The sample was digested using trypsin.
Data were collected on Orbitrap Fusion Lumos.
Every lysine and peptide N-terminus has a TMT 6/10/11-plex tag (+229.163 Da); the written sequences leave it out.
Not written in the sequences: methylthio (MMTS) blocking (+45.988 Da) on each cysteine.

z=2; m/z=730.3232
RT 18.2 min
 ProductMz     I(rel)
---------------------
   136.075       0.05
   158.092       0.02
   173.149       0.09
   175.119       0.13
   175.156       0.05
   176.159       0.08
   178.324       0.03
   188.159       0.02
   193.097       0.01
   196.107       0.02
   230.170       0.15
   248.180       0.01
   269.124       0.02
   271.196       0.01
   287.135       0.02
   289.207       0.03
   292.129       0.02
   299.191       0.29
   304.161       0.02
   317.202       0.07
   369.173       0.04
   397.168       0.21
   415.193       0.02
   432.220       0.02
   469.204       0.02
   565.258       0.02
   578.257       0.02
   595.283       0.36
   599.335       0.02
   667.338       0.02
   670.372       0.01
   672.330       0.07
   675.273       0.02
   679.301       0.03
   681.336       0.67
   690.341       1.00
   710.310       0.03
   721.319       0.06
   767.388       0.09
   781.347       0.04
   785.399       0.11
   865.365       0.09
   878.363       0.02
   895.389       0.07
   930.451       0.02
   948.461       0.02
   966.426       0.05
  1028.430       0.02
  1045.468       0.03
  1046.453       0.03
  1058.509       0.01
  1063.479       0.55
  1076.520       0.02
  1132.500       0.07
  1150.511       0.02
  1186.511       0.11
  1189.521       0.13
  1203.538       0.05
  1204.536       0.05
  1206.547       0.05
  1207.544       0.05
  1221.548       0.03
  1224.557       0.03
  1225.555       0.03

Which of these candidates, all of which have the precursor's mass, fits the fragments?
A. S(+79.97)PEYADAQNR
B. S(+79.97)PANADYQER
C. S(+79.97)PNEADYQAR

Selected: B, S(+79.97)PANADYQER. b and y ions that find a matching peak: 4 for A, 14 for B and 4 for C.

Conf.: 99%
Interpreted peaks:
136.075,immonium Y
158.092,y1-17
175.119,y1
230.170,intact tag
287.135,y2-17
292.129,int YQ
304.161,y2
369.173,a1
397.168,b1
415.193,y3-17
432.220,y3
469.204,int PANAD
565.258,b3
578.257,y4-17
595.283,y4
679.301,b4
681.336,p-98^2
710.310,y5
721.319,p-18^2
767.388,b6-98
781.347,y6
865.365,b6
878.363,y7-17
895.389,y7
930.451,b7-98
966.426,y8
1028.430,b7
1045.468,y9-18
1046.453,y9-17
1058.509,b8-98
1063.479,y9